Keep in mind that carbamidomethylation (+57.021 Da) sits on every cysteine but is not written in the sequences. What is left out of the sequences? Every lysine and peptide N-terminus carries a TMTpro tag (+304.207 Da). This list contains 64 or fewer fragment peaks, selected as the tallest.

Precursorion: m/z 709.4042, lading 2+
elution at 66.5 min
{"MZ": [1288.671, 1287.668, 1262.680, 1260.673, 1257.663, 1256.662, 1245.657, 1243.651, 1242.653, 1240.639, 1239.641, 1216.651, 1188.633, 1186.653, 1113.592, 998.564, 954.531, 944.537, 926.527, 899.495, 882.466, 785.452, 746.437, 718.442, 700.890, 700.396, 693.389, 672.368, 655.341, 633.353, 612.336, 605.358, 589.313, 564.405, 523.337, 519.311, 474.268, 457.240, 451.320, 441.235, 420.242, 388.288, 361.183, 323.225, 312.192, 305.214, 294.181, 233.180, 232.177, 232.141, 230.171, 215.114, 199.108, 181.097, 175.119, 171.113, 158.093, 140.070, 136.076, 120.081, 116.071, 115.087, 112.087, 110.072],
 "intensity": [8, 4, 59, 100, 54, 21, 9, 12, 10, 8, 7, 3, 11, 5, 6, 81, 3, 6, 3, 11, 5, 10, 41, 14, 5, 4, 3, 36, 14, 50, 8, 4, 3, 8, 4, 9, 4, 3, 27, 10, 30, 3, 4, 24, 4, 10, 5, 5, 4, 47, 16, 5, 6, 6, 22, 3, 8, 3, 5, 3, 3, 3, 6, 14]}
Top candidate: DVNIPTLEGR
ID confidence: 0.99
Modifications: only the fixed ones
Calculated mass: 1416.7897 Da
Error: +2.9 ppm
Source protein: Disks large-associated protein 5 (DLGAP5, Q15398)
Position in protein: 49-58
Protein's organism: Homo sapiens
Observed mass: 1416.794 Da
Stretches of unproven order: P5-T6
Assigned peaks:
immonium R-NH3 112.087
y1-NH3 158.093
int(PT-CO) 171.113
y1 175.119
int(PT-H2O) 181.097
int(PT) 199.108
y2-NH3 215.114
y2 232.141
int(IPT-H2O) 294.181
whole tag 305.214
int(IPT) 312.192
y3 361.183
b1 420.242
int(PTLE) 441.235
y4-NH3 457.240
y4 474.268
b2 519.311
a3 605.358
b3 633.353
y6-NH3 655.341
y6 672.368
prec-H2O++ 700.396
prec-NH3++ 700.890
a4 718.442
b4 746.437
y7 785.452
y8-NH3 882.466
y8 899.495
b6-H2O 926.527
b6 944.537
y9 998.564

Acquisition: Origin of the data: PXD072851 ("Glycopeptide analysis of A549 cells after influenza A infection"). The sample: organism: Homo sapiens; influenza A virus; strain: A549; material: cells; fraction: F14. Protein digestion was performed with trypsin. MS/MS fragmentation: HCD.